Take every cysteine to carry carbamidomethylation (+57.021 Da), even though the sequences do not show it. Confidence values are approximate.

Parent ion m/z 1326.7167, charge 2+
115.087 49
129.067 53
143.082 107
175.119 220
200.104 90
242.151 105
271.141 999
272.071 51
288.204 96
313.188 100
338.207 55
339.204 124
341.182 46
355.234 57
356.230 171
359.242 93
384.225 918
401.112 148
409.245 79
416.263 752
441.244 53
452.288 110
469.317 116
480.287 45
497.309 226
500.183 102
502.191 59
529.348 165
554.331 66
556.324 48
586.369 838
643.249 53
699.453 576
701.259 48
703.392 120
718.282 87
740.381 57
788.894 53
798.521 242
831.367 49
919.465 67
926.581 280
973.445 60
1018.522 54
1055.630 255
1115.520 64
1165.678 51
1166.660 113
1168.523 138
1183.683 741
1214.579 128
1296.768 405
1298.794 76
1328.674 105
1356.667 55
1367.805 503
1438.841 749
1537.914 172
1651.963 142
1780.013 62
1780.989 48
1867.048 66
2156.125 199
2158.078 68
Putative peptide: [Acetyl]-AQLIGTCSQNVAAIQEQVLGLGALR, 99%
PTMs: acetylation on the N-terminus
Formula: C113H194N34O37S
Monoisotopic mass: 2651.4065 Da
Error: +4.7 ppm
Organism: Homo sapiens
Measured neutral mass: 2651.419 Da
Order taken from the database: A1-C7
Peak labels:
- AA-CO internal, 115.087
- GA internal, 129.067
- AA internal, 143.082
- y1, 175.119
- QL internal, 242.151
- y2, 288.204
- AIQ internal, 313.188
- QLI internal, 355.234
- y3, 359.242
- AAIQ internal, 384.225
- y4, 416.263
- y5, 529.348
- y6, 586.369
- y7, 699.453
- y8, 798.521
- y9, 926.581
- y10, 1055.630
- b10, 1115.520
- y11-H2O, 1165.678
- y11-NH3, 1166.660
- y11, 1183.683
- b11, 1214.579
- y12, 1296.768
- a13, 1328.674
- b13, 1356.667
- y13, 1367.805
- y14, 1438.841
- y15, 1537.914
- y16, 1651.963
- y17, 1780.013
- y18, 1867.048

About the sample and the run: In terms of species, the sample is from Homo sapiens. The spectra were recorded with HCD fragmentation.